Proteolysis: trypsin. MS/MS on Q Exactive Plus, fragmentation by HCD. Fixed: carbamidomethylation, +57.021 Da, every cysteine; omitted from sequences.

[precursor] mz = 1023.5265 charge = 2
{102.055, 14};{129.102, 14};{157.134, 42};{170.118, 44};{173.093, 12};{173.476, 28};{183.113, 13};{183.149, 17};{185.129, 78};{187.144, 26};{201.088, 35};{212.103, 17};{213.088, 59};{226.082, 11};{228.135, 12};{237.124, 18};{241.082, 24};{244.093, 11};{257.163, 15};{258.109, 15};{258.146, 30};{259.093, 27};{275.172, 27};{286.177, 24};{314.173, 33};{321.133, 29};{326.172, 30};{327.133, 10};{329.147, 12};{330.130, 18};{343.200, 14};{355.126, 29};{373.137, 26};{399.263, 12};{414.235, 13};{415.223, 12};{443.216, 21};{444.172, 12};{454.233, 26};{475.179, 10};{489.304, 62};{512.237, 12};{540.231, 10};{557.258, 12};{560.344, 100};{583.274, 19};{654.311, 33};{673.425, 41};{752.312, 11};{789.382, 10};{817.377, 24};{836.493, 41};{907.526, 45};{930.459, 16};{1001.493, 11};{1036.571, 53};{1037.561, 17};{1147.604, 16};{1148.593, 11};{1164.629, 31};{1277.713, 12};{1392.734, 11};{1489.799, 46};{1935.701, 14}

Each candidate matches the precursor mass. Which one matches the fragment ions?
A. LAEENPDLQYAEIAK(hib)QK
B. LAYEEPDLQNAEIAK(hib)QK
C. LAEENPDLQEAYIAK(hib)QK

(C)
Series b and y, matched ions: 14 for A, 5 for B and 16 for C.

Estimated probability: 90%
Fragment matches: 102.055 (Imm-E) | 129.102 (y(1)-H2O) | 157.134 (a(2)) | 173.093 (int AE-CO) | 185.129 (b(2)) | 201.088 (int AE) | 212.103 (int NP) | 213.088 (int PD) | 226.082 (int EN-H2O) | 241.082 (int EE-H2O) | 244.093 (int EN) | 257.163 (y(2)-H2O) | 258.109 (int QE) | 258.146 (y(2)-NH3) | 259.093 (int EE) | 275.172 (y(2)) | 286.177 (a(3)) | 314.173 (b(3)) | 326.172 (int PDL) | 327.133 (int NPD) | 329.147 (int QEA) | 330.130 (int AEE) | 343.200 (int K(hib)Q) | 355.126 (int EEN-H2O) | 373.137 (int EEN) | 399.263 (int IAK(hib)) | 414.235 (int AK(hib)Q) | 415.223 (a(4)) | 443.216 (b(4)) | 444.172 (int AEEN) | 454.233 (int PDLQ) | 489.304 (y(3)) | 540.231 (b(5)-NH3) | 557.258 (b(5)) | 560.344 (y(4)) | 583.274 (int PDLQE) | 654.311 (b(6)) | 673.425 (y(5)) | 752.312 (b(7)-NH3) | 836.493 (y(6)) | 907.526 (y(7)) | 1036.571 (y(8)) | 1147.604 (y(9)-NH3) | 1164.629 (y(9)) | 1277.713 (y(10)) | 1392.734 (y(11)) | 1489.799 (y(12))